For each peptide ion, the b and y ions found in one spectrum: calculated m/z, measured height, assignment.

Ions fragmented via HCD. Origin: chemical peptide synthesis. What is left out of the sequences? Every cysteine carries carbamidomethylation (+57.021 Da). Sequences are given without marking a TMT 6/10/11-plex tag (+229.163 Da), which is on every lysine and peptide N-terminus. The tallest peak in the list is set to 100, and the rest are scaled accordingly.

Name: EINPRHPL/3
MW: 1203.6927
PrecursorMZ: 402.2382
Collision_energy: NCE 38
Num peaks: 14
132.1019 1 y1
229.1547 54 y2
310.1874 1 y5 2+
359.2128 38 b1
366.2136 2 y3
420.2505 100 b5 2+
472.2969 25 b2
488.7799 16 b6 2+
522.3147 2 y4
586.3398 42 b3
619.3674 8 y5
683.3926 3 b4
733.4104 2 y6
839.4937 5 b5

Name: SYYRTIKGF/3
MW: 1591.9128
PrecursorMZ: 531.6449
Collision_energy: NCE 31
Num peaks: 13
166.0863 12 y1
223.1077 19 y2
317.2022 14 b1
400.2186 38 b4 2+
450.7425 7 b5 2+
480.2656 53 b2
507.2845 8 b6 2+
557.3345 8 y7 2+
580.3656 100 y3
638.8662 26 y8 2+
643.3289 31 b3
693.4497 40 y4
794.4974 51 y5

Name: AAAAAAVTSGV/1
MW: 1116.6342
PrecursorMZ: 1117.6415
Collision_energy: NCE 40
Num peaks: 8
301.2073 27 b1
372.2444 39 b2
443.2816 58 b3
514.3187 75 b4
585.3558 95 b5
656.3929 100 b6
755.4613 33 b7
856.5090 11 b8

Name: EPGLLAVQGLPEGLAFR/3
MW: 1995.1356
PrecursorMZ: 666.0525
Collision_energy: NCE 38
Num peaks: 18
175.1190 22 y1
322.1874 3 y2
359.2128 24 b1
393.2245 5 y3
395.2163 12 y7 2+
513.2870 12 b3
563.3300 29 y5
626.3711 86 b4
692.3726 9 y6
739.4551 50 b5
789.4254 100 y7
810.4922 80 b6
902.5094 7 y8
909.5607 17 b7
959.5309 36 y9
1037.6193 3 b8
1087.5895 16 y10
1094.6407 6 b9

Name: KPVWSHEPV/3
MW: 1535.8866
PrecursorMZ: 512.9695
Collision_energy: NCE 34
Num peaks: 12
118.0863 4 y1
215.1390 100 y2
294.2177 5 b1 2+
392.2783 6 b3 2+
485.3179 14 b4 2+
528.8339 49 b5 2+
587.4281 9 b1
597.3634 43 b6 2+
661.8847 48 b7 2+
783.5493 2 b3
969.6286 2 b4
1056.6606 5 b5